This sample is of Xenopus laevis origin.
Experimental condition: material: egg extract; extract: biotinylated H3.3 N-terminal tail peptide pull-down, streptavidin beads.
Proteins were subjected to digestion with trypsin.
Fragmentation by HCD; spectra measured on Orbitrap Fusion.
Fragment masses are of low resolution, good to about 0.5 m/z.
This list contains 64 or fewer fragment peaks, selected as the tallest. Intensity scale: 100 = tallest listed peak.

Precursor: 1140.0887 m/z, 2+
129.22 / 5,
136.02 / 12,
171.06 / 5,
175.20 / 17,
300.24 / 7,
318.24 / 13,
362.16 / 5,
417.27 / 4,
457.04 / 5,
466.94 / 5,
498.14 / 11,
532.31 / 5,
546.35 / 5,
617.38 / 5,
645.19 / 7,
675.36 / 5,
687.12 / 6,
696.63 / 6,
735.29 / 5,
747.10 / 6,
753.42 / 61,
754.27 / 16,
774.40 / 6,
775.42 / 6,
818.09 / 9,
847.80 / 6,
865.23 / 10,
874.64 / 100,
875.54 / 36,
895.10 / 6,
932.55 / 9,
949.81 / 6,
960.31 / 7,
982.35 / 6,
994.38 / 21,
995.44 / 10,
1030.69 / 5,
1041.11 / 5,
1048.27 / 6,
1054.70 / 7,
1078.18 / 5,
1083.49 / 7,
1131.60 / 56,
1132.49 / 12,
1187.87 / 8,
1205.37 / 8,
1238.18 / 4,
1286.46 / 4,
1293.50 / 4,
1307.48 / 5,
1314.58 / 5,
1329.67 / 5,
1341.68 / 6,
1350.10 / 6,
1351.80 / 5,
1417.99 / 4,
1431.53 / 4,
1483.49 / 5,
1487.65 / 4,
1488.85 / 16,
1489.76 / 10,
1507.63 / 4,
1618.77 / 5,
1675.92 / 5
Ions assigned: {"y1 +R": 175.20, "y7": 865.23, "y8 +E": 994.38, "y13^2+": 753.42, "y14^2+ +E": 818.09, "y15^2+ +L": 874.64, "b2 +AV": 171.06, "b3 +F": 318.24, "b4 +V": 417.27, "b5 +D": 532.31, "b6 +L": 645.19, "b7 +E": 774.40, "y10-NH3": 1205.37, "y13-H2O": 1487.65, "y13-NH3": 1488.85, "b3-H2O": 300.24, "a6": 617.38, "Y immonium": 136.02, "y8 isotope": 995.44, "y13-NH3 isotope": 1489.76}
Matches:
* AVFVDLEPSVIDEVRNGTYR (confidence 0.90)
PTMs: none | Error: +1.5 ppm | Cleavages seen: 9 of 19 | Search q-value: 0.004 | Protein: Tubulin alpha chain (tuba5.L, A0A1L8HEI6) | Protein positions: 65-84 | Species: Xenopus laevis | Order not shown by the fragments: A1-V2, P8-D12, V14-Y19